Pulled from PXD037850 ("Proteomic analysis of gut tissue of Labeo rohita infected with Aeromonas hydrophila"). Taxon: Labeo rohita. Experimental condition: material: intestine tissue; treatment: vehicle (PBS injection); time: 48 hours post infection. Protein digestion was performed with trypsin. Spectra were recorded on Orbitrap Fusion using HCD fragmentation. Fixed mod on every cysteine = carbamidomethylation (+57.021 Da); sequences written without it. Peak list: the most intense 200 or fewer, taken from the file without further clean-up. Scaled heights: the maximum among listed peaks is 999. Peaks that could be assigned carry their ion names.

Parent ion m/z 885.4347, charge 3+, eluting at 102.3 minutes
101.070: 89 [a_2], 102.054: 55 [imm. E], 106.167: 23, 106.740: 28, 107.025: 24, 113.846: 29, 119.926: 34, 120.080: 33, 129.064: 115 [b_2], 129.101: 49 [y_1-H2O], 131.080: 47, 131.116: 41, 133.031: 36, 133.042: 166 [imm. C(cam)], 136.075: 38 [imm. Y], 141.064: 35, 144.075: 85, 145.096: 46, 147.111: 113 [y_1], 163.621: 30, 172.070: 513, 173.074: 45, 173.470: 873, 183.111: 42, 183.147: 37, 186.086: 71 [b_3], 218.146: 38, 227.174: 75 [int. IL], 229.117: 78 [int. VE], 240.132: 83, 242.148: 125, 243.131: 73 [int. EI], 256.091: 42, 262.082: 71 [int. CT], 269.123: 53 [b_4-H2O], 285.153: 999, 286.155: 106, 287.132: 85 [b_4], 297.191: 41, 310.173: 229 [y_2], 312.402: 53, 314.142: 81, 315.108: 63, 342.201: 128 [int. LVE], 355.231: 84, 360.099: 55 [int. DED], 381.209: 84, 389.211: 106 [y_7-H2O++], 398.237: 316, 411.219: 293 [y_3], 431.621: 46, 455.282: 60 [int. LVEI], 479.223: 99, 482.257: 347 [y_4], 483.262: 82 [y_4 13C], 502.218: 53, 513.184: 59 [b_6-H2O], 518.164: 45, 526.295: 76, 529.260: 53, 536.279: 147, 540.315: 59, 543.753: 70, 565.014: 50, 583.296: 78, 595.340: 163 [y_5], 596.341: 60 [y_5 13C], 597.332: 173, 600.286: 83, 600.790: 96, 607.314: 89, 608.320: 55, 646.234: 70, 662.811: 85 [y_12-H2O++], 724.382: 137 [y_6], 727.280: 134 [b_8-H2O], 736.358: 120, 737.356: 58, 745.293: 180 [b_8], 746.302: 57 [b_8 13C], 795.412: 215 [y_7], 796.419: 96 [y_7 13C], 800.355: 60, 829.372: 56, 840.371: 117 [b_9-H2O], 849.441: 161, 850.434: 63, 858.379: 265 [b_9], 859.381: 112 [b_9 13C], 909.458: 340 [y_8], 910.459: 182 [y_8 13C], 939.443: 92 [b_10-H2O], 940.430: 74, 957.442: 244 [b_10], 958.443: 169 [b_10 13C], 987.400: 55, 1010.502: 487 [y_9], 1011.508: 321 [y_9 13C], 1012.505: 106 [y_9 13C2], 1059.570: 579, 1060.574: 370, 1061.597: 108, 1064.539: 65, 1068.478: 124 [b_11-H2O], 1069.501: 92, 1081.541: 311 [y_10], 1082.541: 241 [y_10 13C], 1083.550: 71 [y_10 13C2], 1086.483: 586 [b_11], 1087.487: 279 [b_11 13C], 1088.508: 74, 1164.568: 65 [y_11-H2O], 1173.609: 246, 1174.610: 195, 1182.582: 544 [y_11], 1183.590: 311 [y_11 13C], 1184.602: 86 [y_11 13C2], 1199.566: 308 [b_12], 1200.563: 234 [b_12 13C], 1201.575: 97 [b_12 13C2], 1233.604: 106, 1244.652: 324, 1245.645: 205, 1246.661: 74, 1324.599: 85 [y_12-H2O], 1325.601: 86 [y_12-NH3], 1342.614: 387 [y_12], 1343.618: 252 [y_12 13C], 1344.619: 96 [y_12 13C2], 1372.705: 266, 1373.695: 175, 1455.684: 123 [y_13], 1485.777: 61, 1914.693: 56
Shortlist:
- GAGTDEDVLVEILCTATNAEIATYK	0.99
Mods: only the fixed ones
Elemental formula: C113H184N28O43S
Monoisotopic mass: 2653.2793 Da
Error: +1.1 ppm
Protein: Annexin (ROHU_003274, A0A498NVQ5)
Species: Labeo rohita